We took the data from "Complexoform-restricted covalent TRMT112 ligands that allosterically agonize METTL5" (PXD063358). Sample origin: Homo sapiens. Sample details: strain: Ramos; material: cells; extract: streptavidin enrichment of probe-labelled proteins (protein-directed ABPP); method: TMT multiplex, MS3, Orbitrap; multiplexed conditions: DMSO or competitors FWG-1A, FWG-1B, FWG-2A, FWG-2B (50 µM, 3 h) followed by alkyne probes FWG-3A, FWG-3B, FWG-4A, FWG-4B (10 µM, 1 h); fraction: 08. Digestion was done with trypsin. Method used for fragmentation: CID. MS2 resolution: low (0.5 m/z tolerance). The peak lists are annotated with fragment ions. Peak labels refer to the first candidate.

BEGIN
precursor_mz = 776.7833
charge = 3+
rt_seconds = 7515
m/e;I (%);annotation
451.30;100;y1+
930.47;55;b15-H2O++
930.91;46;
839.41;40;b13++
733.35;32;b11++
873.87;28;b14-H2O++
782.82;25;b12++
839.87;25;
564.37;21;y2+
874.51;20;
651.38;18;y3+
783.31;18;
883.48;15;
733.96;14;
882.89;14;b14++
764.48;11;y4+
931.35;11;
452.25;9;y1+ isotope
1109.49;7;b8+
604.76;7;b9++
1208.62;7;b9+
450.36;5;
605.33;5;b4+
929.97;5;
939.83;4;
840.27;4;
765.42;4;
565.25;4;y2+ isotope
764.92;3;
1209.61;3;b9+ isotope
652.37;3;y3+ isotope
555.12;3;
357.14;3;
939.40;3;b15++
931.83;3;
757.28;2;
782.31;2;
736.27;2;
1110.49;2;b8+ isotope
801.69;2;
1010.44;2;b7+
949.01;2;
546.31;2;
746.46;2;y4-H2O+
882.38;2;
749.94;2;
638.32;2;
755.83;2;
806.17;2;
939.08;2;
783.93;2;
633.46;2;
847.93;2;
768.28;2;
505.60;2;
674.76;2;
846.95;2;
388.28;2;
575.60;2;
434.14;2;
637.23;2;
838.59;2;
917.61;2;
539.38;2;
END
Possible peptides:
1. [+304.2071]-SGGVNQYVVQEVLSIK[+304.2071] (almost certain, 99%)
PTMs: a TMTpro tag on the N-terminus and a TMTpro tag on K16
Elemental formula: C92[13C]14H176N22[15N]4O31
Precursor mass error: -2.8 ppm
Matched intensity: 63%
Protein: Condensin complex subunit 1 (NCAPD2, Q15021)
Location: 20-35
Taxon: Homo sapiens
Precursor neutral mass: 2327.328 Da